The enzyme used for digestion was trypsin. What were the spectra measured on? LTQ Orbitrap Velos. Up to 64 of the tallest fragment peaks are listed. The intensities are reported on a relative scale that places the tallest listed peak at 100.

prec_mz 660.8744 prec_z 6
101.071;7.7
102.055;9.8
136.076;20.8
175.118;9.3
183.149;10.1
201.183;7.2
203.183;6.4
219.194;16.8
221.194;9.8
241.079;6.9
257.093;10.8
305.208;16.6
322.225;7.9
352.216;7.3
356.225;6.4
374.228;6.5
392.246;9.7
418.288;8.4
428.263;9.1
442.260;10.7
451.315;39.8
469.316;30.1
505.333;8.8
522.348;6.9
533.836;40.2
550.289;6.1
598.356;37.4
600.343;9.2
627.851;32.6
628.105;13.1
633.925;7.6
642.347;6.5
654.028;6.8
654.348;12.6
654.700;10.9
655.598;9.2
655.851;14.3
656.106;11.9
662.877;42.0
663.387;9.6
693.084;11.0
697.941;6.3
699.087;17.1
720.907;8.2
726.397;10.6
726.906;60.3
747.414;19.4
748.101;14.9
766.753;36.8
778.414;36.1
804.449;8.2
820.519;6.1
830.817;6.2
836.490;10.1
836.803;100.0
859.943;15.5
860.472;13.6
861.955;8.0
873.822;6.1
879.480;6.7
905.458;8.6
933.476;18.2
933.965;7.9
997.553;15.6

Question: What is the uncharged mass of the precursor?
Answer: Multiplying (m/z − 1.00728) by 6 gives a neutral mass of 3959.203 Da.

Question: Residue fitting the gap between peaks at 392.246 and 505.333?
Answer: Gap 113.087: leucine or isoleucine (L/I), residue mass 113.084.

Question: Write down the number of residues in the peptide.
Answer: 27 residues long.

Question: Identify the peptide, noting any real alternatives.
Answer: (+304.21)-SIK(+304.21)EEEQPIK(+304.21)FYDSVTGVHLFTAPVGR (99%)

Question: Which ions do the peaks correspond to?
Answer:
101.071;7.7 Imm-Q
102.055;9.8 Imm-E
136.076;20.8 Imm-Y
175.118;9.3 y1
183.149;10.1 none
201.183;7.2 none
203.183;6.4 none
219.194;16.8 none
221.194;9.8 none
241.079;6.9 none
257.093;10.8 none
305.208;16.6 none
322.225;7.9 none
352.216;7.3 none
356.225;6.4 none
374.228;6.5 none
392.246;9.7 b1
418.288;8.4 none
428.263;9.1 y4
442.260;10.7 none
451.315;39.8 none
469.316;30.1 b3²⁺
505.333;8.8 b2
522.348;6.9 none
533.836;40.2 b4²⁺
550.289;6.1 none
598.356;37.4 b5²⁺
600.343;9.2 y6
627.851;32.6 y12²⁺
628.105;13.1 none
633.925;7.6 none
642.347;6.5 none
654.028;6.8 none
654.348;12.6 none
654.700;10.9 none
655.598;9.2 none
655.851;14.3 none
656.106;11.9 none
662.877;42.0 b6²⁺
663.387;9.6 none
693.084;11.0 none
697.941;6.3 none
699.087;17.1 b10³⁺
720.907;8.2 y14²⁺
726.397;10.6 none
726.906;60.3 b7²⁺
747.414;19.4 y7
748.101;14.9 b11³⁺
766.753;36.8 y18³⁺
778.414;36.1 y15²⁺
804.449;8.2 y19³⁺
820.519;6.1 none
830.817;6.2 none
836.490;10.1 none
836.803;100.0 y20³⁺
859.943;15.5 y16²⁺
860.472;13.6 none
861.955;8.0 none
873.822;6.1 none
879.480;6.7 y21³⁺
905.458;8.6 none
933.476;18.2 y17²⁺
933.965;7.9 none
997.553;15.6 y9

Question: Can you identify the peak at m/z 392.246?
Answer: mz=392.246; ion=b1; description=the first residue (S), charge 1+